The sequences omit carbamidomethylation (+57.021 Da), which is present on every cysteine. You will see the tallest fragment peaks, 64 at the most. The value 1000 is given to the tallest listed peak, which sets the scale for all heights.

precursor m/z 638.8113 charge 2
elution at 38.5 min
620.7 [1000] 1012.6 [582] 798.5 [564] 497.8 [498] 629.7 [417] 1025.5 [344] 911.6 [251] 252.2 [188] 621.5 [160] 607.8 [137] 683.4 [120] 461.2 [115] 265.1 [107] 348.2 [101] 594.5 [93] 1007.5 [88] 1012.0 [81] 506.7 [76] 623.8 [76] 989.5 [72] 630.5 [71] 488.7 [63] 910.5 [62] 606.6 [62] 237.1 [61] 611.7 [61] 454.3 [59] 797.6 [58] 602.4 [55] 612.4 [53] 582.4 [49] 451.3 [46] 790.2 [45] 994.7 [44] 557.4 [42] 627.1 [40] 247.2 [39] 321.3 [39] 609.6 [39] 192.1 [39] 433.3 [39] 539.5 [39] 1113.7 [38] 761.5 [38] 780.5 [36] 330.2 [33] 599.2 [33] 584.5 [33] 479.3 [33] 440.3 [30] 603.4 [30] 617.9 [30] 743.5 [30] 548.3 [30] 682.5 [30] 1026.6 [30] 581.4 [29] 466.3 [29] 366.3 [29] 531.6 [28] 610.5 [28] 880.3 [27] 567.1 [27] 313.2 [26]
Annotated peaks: 247.2 [b2-H2O]; 252.2 [y2]; 265.1 [b2]; 348.2 [b3-H2O]; 366.3 [b3]; 451.3 [a4]; 454.3 [y4]; 461.2 [b4-H2O]; 479.3 [b4]; 497.8 [y9-H2O++]; 557.4 [y10++]; 582.4 [y5]; 594.5 [b5]; 629.7 [p-H2O++]; 683.4 [y6]; 780.5 [y7-H2O]; 798.5 [y7]; 910.5 [b8]; 911.6 [y8]; 994.7 [y9-H2O]; 1007.5 [b9-H2O]; 1012.6 [y9]; 1025.5 [b9]; 1026.6 [b9 isotope]; 1113.7 [y10]
Proposed peptide: YTTIDTQSDPK(+8)
Est. probability: 0.99
Elemental formula: C48[13C]6H85N11[15N]2O22
Cleavages seen: 9 of 10
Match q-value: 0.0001
Protein match: Peptidase T (pepT, A6QF52)
Residues: 12-22
Species: Staphylococcus aureus
Residues whose order the peaks leave open: P10-K11

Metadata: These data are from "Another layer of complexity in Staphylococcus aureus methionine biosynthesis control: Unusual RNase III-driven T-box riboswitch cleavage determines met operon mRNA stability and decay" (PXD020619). The sample comes from Staphylococcus aureus subsp. aureus str. Newman. Proteins were proteolysed with trypsin. Fragmentation was carried out by CID. Low-resolution MS/MS; allow 0.5 m/z on fragment masses.